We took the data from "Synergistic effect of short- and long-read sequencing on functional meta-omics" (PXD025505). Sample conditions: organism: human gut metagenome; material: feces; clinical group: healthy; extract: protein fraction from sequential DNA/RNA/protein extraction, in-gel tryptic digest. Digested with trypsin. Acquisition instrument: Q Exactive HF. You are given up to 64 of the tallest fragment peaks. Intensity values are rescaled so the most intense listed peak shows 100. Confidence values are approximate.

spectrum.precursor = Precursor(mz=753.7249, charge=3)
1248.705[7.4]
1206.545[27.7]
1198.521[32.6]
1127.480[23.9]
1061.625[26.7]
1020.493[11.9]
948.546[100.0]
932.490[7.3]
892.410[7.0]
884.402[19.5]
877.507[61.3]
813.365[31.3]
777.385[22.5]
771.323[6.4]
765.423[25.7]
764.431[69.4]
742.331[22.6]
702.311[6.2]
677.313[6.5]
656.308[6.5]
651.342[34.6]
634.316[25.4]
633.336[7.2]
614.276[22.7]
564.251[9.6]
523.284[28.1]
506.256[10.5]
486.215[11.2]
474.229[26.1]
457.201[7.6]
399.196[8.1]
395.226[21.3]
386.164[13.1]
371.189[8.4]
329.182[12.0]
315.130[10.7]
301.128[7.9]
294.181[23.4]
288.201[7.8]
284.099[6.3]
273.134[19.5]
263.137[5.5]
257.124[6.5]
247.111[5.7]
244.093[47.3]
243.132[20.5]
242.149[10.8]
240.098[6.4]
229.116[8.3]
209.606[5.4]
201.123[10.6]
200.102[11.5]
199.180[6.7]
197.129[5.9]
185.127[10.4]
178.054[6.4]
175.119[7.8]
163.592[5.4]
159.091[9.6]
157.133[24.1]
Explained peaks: 294.181 [y2] | 395.226 [y3] | 523.284 [y4] | 651.342 [y5] | 764.431 [y6] | 877.507 [y7] | 948.546 [y8] | 1061.625 [y9] | 244.093 [b3] | 486.215 [b5] | 614.276 [b7] | 742.331 [b8] | 813.365 [b9] | 884.402 [b10] | 1127.480 [b12] | 1198.521 [b13] | 506.256 [y4-NH3] | 633.336 [y5-H2O] | 634.316 [y5-NH3] | 157.133 [internal AI-CO] | 185.127 [internal AI] | 200.102 [internal AQ] | 201.123 [internal DL-CO] | 229.116 [internal DL] | 242.149 [internal LQ] | 243.132 [internal LE] | 257.124 [internal QQ] | 315.130 [internal AQD] | 371.189 [internal LEGA] | 386.164 [internal EGAQ] | 399.196 [internal QAAQ]
Candidate: AGDLEGAQAAQDAIAILQQTFK
P(correct): 0.99
Elemental formula: C98H159N27O34
Calculated mass: 2258.1543 Da
Neutral mass: 2258.153 Da
Residues whose order the peaks leave open: A1-D3, L4-E5, G6-A7, Q11-D12, F21-K22